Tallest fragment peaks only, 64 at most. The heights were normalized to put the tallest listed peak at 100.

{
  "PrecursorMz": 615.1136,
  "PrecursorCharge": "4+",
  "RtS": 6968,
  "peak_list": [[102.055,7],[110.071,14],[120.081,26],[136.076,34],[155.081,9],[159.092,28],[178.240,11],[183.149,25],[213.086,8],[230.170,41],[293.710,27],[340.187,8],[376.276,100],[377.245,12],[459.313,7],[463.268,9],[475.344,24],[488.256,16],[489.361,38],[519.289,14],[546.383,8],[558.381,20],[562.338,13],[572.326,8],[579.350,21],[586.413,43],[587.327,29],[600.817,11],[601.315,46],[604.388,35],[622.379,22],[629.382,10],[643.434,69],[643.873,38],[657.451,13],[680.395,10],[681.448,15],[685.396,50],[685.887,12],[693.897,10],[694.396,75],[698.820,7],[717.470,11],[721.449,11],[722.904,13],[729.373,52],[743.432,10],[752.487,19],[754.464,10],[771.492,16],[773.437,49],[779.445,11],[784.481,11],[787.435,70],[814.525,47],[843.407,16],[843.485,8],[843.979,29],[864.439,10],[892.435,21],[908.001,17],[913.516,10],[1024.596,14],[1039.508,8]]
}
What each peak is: 102.055 is imm. E, 155.081 is internal GP, 159.092 is imm. W, 230.170 is whole tag, 293.710 is y3^2+, 376.276 is y1, 488.256 is b2, 489.361 is y2, 579.350 is b6^2+, 586.413 is y3, 587.327 is b3, 643.434 is y4, 643.873 is b7^2+, 685.396 is b8-18^2+, 685.887 is b8-17^2+, 694.396 is b8^2+, 754.464 is y5-17, 771.492 is y5, 787.435 is b9^2+, 843.979 is b10^2+, 908.001 is b11^2+
Peptide: (+229.16)-EEVVNK(+229.16)ETWLQGPLK(+229.16) (99%)
Modifications: a TMT 6/10/11-plex tag on the N-terminus, a TMT 6/10/11-plex tag on K6 and a TMT 6/10/11-plex tag on K15
Molecular formula: C104[13C]12H188N23[15N]3O31
Calculated mass: 2456.4247 Da
Matched intensity: 50%
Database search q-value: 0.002
Protein: glutathione transferase (GSTP1, A0ABI7Z468)
Residues: 259-273
Organism: Felis catus
Observed mass: 2456.425 Da
Cleavage: one end was not made by the enzyme

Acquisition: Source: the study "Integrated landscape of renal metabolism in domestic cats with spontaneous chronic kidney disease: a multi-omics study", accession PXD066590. Biological source: Felis catus. Conditions of this sample: material: kidney medulla. Digestion enzyme: trypsin. Spectra from Orbitrap Fusion Lumos.